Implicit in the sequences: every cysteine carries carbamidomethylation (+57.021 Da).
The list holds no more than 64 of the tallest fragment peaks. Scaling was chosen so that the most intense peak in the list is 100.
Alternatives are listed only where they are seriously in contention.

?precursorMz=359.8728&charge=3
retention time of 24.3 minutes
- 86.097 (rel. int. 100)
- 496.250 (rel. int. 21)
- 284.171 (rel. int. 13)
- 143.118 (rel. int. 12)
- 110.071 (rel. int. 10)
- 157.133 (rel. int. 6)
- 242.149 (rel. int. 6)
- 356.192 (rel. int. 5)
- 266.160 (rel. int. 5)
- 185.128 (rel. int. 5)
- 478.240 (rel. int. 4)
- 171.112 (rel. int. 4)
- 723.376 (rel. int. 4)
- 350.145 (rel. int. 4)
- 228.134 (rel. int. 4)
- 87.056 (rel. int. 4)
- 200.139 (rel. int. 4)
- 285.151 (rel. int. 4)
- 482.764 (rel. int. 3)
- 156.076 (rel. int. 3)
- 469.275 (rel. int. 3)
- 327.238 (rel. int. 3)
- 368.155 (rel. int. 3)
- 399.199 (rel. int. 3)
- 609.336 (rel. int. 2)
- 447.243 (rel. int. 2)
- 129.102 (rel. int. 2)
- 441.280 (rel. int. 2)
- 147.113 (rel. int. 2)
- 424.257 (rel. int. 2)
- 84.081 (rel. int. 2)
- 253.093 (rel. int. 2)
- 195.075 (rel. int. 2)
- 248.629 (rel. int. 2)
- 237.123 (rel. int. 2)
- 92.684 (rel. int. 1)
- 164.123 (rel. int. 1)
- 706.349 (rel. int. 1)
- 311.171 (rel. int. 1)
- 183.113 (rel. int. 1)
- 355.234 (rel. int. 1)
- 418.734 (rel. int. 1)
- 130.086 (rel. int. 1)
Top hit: IAGINIPDHK
Probability: 99%
PTMs: none; Theoretical neutral mass: 1076.5978 Da; Bond coverage: 9 of 9; Measured neutral mass: 1076.597 Da; Stretches of unproven order: none
Explained peaks: 84.081 (imm(K-NH3)), 86.097 (imm(L/I)), 87.056 (imm(N)), 110.071 (imm(H)), 129.102 (y(1)-H2O), 130.086 (y(1)-NH3), 143.118 (int. GI-CO), 147.113 (y(1)), 157.133 (a(2)), 171.112 (int. GI), 185.128 (b(2)), 200.139 (int. IN-CO), 228.134 (int. IN), 242.149 (b(3)), 248.629 (y(4)++), 253.093 (int. DH), 266.160 (y(2)-H2O), 284.171 (y(2)), 327.238 (a(4)), 350.145 (int. PDH), 355.234 (b(4)), 356.192 (int. AGIN), 399.199 (y(3)), 418.734 (y(7)++), 441.280 (a(5)), 447.243 (y(8)++), 469.275 (b(5)), 478.240 (y(4)-H2O), 482.764 (y(9)++), 496.250 (y(4)), 609.336 (y(5)), 706.349 (y(6)-NH3), 723.376 (y(6))

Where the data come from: Recorded for this sample: method: data-dependent acquisition. The protein sample was treated with trypsin for digestion. For these spectra the fragmentation method was HCD.